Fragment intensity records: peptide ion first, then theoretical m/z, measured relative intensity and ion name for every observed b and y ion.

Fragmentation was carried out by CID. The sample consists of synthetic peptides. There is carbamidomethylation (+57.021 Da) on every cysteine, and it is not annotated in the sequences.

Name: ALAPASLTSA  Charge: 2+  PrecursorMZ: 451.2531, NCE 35
(177.087 m/z, 9) (y2)
(185.128 m/z, 22) (b2)
(256.166 m/z, 36) (b3)
(278.135 m/z, 6) (y3)
(353.218 m/z, 3) (b4)
(391.219 m/z, 18) (y4)
(424.255 m/z, 26) (b5)
(478.251 m/z, 22) (y5)
(511.287 m/z, 38) (b6)
(549.288 m/z, 1) (y6)
(624.372 m/z, 23) (b7)
(646.341 m/z, 100) (y7)
(717.378 m/z, 3) (y8)
(725.419 m/z, 17) (b8)
(812.451 m/z, 6) (b9)

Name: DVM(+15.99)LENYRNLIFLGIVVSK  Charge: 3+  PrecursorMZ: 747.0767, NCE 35
(234.145 m/z, 3) (y2)
(333.213 m/z, 8) (y3)
(362.138 m/z, 5) (b3)
(431.773 m/z, 3) (y8^2)
(432.282 m/z, 10) (y4)
(475.222 m/z, 2) (b4)
(488.315 m/z, 4) (y9^2)
(519.240 m/z, 3) (b8^2)
(545.366 m/z, 12) (y5)
(576.261 m/z, 11) (b9^2)
(601.879 m/z, 4) (y11^2)
(602.387 m/z, 99) (y6)
(604.265 m/z, 6) (b5)
(632.803 m/z, 59) (b10^2)
(679.930 m/z, 4) (y12^2)
(689.345 m/z, 100) (b11^2)
(715.471 m/z, 38) (y7)
(718.308 m/z, 9) (b6)
(761.461 m/z, 5) (y13^2)
(762.879 m/z, 70) (b12^2)
(818.483 m/z, 7) (y14^2)
(819.421 m/z, 93) (b13^2)
(847.932 m/z, 41) (b14^2)
(862.540 m/z, 96) (y8)
(881.371 m/z, 4) (b7)
(883.004 m/z, 12) (y15^2)
(904.474 m/z, 22) (b15^2)
(939.546 m/z, 22) (y16^2)
(954.008 m/z, 37) (b16^2)
(975.624 m/z, 27) (y9)
(1003.543 m/z, 26) (b17^2)
(1013.064 m/z, 21) (y17^2)
(1037.472 m/z, 2) (b8)
(1047.059 m/z, 27) (b18^2)
(1088.708 m/z, 2) (y10)
(1151.515 m/z, 2) (b9)
(1202.751 m/z, 2) (y11)
(1264.599 m/z, 7) (b10)
(1377.683 m/z, 3) (b11)

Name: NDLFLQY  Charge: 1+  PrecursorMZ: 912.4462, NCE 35
(310.140 m/z, 3) (y2)
(343.161 m/z, 17) (b3)
(423.224 m/z, 5) (y3)
(490.230 m/z, 34) (b4)
(570.292 m/z, 7) (y4)
(603.314 m/z, 53) (b5)
(683.376 m/z, 3) (y5)
(731.372 m/z, 100) (b6)

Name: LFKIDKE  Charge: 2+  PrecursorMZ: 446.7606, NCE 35
(148.060 m/z, 11) (y1)
(261.160 m/z, 19) (b2)
(276.155 m/z, 19) (y2)
(316.684 m/z, 25) (y5^2)
(373.234 m/z, 15) (b6^2)
(389.255 m/z, 10) (b3)
(390.219 m/z, 25) (y6^2)
(391.182 m/z, 16) (y3)
(502.339 m/z, 14) (b4)
(504.266 m/z, 37) (y4)
(617.366 m/z, 21) (b5)
(632.361 m/z, 100) (y5)
(745.461 m/z, 20) (b6)
(779.430 m/z, 13) (y6)

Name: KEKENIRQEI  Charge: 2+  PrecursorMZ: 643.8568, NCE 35
(258.145 m/z, 12) (b2)
(371.708 m/z, 5) (b6^2)
(386.240 m/z, 14) (b3)
(389.203 m/z, 2) (y3)
(449.759 m/z, 9) (b7^2)
(513.788 m/z, 17) (b8^2)
(515.282 m/z, 74) (b4)
(545.304 m/z, 41) (y4)
(578.309 m/z, 100) (b9^2)
(579.809 m/z, 64) (y9^2)
(629.325 m/z, 3) (b5)
(658.388 m/z, 12) (y5)
(742.409 m/z, 16) (b6)
(772.431 m/z, 60) (y6)
(898.510 m/z, 14) (b7)
(901.474 m/z, 52) (y7)
(1029.569 m/z, 47) (y8)
(1158.611 m/z, 21) (y9)

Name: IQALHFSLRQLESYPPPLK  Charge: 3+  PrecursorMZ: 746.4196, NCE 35
(242.150 m/z, 6) (b2)
(313.187 m/z, 12) (b3)
(357.250 m/z, 3) (y3)
(426.271 m/z, 2) (b4)
(454.302 m/z, 5) (y4)
(455.761 m/z, 2) (b8^2)
(533.811 m/z, 6) (b9^2)
(551.355 m/z, 21) (y5)
(563.330 m/z, 6) (b5)
(586.322 m/z, 1) (y10^2)
(597.841 m/z, 3) (b10^2)
(654.383 m/z, 7) (b11^2)
(664.372 m/z, 5) (y11^2)
(710.398 m/z, 6) (b6)
(714.419 m/z, 6) (y6)
(718.904 m/z, 12) (b12^2)
(720.914 m/z, 5) (y12^2)
(762.420 m/z, 8) (b13^2)
(764.430 m/z, 12) (y13^2)
(797.430 m/z, 1) (b7)
(801.451 m/z, 7) (y7)
(837.964 m/z, 35) (y14^2)
(843.952 m/z, 16) (b14^2)
(892.478 m/z, 6) (b15^2)
(906.494 m/z, 61) (y15^2)
(910.515 m/z, 2) (b8)
(930.493 m/z, 6) (y8)
(941.005 m/z, 3) (b16^2)
(963.036 m/z, 26) (y16^2)
(989.531 m/z, 4) (b17^2)
(998.554 m/z, 100) (y17^2)
(1043.577 m/z, 2) (y9)
(1046.073 m/z, 9) (b18^2)
(1062.584 m/z, 6) (y18^2)
(1066.616 m/z, 1) (b9)
(1171.636 m/z, 1) (y10)
(1686.896 m/z, 2) (b14)

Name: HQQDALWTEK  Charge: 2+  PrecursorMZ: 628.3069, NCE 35
(266.125 m/z, 30) (b2)
(276.155 m/z, 9) (y2)
(347.169 m/z, 6) (b6^2)
(377.203 m/z, 45) (y3)
(440.209 m/z, 3) (b7^2)
(490.733 m/z, 6) (b8^2)
(509.210 m/z, 42) (b4)
(555.254 m/z, 9) (b9^2)
(559.777 m/z, 24) (y9^2)
(563.282 m/z, 48) (y4)
(580.247 m/z, 18) (b5)
(676.366 m/z, 18) (y5)
(693.331 m/z, 36) (b6)
(747.404 m/z, 58) (y6)
(862.430 m/z, 36) (y7)
(879.411 m/z, 39) (b7)
(980.458 m/z, 18) (b8)
(990.489 m/z, 100) (y8)
(1109.501 m/z, 27) (b9)
(1118.548 m/z, 70) (y9)

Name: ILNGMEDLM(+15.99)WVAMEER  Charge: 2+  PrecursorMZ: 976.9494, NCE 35
(304.162 m/z, 10) (y2)
(433.204 m/z, 18) (y3)
(529.280 m/z, 4) (b5)
(564.245 m/z, 32) (y4)
(635.282 m/z, 100) (y5)
(648.292 m/z, 1) (y10^2)
(658.323 m/z, 6) (b6)
(712.813 m/z, 1) (y11^2)
(734.350 m/z, 28) (y6)
(773.350 m/z, 7) (b7)
(778.333 m/z, 3) (y12^2)
(806.844 m/z, 3) (y13^2)
(863.865 m/z, 39) (y14^2)
(886.434 m/z, 4) (b8)
(920.429 m/z, 58) (y7)
(1033.469 m/z, 10) (b9)
(1067.465 m/z, 25) (y8)
(1180.549 m/z, 17) (y9)
(1219.549 m/z, 8) (b10)
(1295.576 m/z, 27) (y10)
(1318.617 m/z, 30) (b11)
(1389.654 m/z, 14) (b12)
(1424.618 m/z, 21) (y11)
(1520.695 m/z, 10) (b13)
(1555.659 m/z, 3) (y12)
(1612.680 m/z, 7) (y13)
(1649.737 m/z, 6) (b14)
(1778.780 m/z, 3) (b15)

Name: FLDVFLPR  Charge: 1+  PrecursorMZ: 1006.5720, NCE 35
(376.187 m/z, 4) (b3)
(475.255 m/z, 3) (b4)
(532.324 m/z, 3) (y4)
(622.324 m/z, 5) (b5)
(631.393 m/z, 100) (y5)
(735.408 m/z, 3) (b6)
(746.420 m/z, 4) (y6)

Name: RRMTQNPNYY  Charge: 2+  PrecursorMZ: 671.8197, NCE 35
(313.210 m/z, 12) (b2)
(337.182 m/z, 6) (b5^2)
(345.145 m/z, 33) (y2)
(394.203 m/z, 37) (b6^2)
(442.730 m/z, 20) (b7^2)
(444.250 m/z, 10) (b3)
(459.187 m/z, 6) (y3)
(499.751 m/z, 100) (b8^2)
(545.298 m/z, 10) (b4)
(556.240 m/z, 67) (y4)
(581.283 m/z, 53) (b9^2)
(673.356 m/z, 4) (b5)
(787.399 m/z, 51) (b6)
(884.452 m/z, 4) (b7)
(998.495 m/z, 8) (b8)
(1030.430 m/z, 4) (y8)
(1186.531 m/z, 8) (y9)

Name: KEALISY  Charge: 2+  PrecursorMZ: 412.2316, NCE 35
(182.081 m/z, 37) (y1)
(269.113 m/z, 84) (y2)
(321.695 m/z, 2) (b6^2)
(329.182 m/z, 2) (b3)
(382.197 m/z, 11) (y3)
(442.266 m/z, 14) (b4)
(495.281 m/z, 2) (y4)
(555.350 m/z, 100) (b5)
(566.318 m/z, 2) (y5)
(642.382 m/z, 60) (b6)

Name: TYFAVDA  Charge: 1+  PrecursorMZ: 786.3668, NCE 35
(265.118 m/z, 3) (b2)
(304.150 m/z, 1) (y3)
(375.187 m/z, 3) (y4)
(412.187 m/z, 14) (b3)
(483.224 m/z, 43) (b4)
(522.256 m/z, 21) (y5)
(582.292 m/z, 100) (b5)
(697.319 m/z, 55) (b6)

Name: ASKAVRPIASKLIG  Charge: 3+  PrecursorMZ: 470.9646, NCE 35
(159.076 m/z, 1) (b2)
(189.123 m/z, 10) (y2)
(215.655 m/z, 3) (y4^2)
(229.142 m/z, 2) (b5^2)
(287.171 m/z, 3) (b3)
(302.207 m/z, 2) (y3)
(307.193 m/z, 8) (b6^2)
(355.719 m/z, 4) (b7^2)
(358.208 m/z, 6) (b4)
(399.758 m/z, 8) (y8^2)
(412.261 m/z, 79) (b8^2)
(447.780 m/z, 55) (b9^2)
(457.277 m/z, 6) (b5)
(477.808 m/z, 1) (y9^2)
(491.296 m/z, 1) (b10^2)
(517.334 m/z, 2) (y5)
(527.343 m/z, 31) (y10^2)
(555.343 m/z, 20) (b11^2)
(562.861 m/z, 100) (y11^2)
(588.372 m/z, 4) (y6)
(611.885 m/z, 45) (b12^2)
(613.378 m/z, 9) (b6)
(626.909 m/z, 19) (y12^2)
(668.427 m/z, 2) (b13^2)
(670.425 m/z, 3) (y13^2)
(798.508 m/z, 3) (y8)
(823.515 m/z, 26) (b8)